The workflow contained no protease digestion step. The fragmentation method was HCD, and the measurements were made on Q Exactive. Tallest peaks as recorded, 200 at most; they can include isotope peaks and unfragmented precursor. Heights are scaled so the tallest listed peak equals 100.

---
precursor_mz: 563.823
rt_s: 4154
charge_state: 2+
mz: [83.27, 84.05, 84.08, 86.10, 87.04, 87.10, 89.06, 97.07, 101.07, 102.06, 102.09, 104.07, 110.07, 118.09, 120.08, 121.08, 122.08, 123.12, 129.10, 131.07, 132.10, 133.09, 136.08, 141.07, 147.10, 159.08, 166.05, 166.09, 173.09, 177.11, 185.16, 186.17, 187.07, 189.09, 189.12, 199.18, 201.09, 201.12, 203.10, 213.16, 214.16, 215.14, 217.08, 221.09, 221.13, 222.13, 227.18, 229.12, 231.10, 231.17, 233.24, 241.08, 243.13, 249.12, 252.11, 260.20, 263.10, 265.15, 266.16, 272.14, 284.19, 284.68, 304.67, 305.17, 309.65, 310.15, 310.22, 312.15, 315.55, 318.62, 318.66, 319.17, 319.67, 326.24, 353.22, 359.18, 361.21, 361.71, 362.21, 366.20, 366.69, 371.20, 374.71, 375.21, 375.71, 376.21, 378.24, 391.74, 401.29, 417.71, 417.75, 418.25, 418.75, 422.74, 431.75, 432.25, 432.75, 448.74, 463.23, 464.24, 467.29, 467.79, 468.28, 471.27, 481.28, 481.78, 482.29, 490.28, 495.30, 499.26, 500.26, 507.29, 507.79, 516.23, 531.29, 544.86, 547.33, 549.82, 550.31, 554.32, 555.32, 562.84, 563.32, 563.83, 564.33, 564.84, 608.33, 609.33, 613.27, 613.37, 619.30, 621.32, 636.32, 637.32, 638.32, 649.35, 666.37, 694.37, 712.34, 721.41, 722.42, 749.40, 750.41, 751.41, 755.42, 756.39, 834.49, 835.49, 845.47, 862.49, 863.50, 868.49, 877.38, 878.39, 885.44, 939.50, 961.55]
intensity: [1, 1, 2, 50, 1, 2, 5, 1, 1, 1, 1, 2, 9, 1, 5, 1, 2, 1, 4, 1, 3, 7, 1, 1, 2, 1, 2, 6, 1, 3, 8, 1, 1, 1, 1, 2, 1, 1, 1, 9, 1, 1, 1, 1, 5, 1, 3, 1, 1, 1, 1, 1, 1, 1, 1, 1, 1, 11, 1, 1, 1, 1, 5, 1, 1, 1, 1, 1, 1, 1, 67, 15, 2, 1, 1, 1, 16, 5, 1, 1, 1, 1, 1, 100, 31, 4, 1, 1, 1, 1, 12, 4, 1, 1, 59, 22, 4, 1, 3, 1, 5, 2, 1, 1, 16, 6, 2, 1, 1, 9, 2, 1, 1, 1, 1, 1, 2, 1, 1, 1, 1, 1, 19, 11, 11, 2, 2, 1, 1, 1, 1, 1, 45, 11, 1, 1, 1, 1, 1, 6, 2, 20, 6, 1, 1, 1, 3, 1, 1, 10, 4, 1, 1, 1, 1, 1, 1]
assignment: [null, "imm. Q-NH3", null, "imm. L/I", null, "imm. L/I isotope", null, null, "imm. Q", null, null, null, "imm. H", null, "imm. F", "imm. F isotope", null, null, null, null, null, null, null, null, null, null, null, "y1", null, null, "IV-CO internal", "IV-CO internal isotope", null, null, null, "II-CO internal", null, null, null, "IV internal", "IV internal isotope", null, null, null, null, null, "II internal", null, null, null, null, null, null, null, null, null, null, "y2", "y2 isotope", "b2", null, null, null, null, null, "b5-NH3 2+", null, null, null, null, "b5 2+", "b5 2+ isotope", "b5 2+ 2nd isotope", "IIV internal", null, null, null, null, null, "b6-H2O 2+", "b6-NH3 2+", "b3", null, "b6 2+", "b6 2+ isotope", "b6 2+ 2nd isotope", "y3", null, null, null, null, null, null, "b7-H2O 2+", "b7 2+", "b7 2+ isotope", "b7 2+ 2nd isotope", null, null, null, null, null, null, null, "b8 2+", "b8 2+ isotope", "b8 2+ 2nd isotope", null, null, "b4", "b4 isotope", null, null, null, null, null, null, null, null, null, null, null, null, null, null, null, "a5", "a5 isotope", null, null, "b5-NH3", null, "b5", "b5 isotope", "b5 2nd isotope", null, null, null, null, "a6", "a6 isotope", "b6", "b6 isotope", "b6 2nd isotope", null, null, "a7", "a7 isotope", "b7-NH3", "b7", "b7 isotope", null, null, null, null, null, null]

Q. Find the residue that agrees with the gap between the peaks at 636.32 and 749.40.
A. The distance between the peaks is 113.08, which fits the residue mass of leucine or isoleucine (L/I), 113.08.

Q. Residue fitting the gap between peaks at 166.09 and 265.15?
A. Peak-to-peak difference 99.06; matches valine (V), residue mass 99.07.

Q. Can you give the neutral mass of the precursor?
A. 1125.631 Da, where the mass equals 2 times (m/z − 1.00728).

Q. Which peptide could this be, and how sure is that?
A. RDVQHIIVF [99%]

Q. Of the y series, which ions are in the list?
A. y1, y2 and y3.

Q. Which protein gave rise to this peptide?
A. Proprotein convertase subtilisin/kexin type 7 (PCSK7, Q16549), residues 429 to 437.

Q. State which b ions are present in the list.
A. b2, b3, b4, b5, b6, b7 and b8.

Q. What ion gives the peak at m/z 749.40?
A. The peak at m/z 749.40 is the ion b6, which here means the first 6 residues (RDVQHI), charge 1+.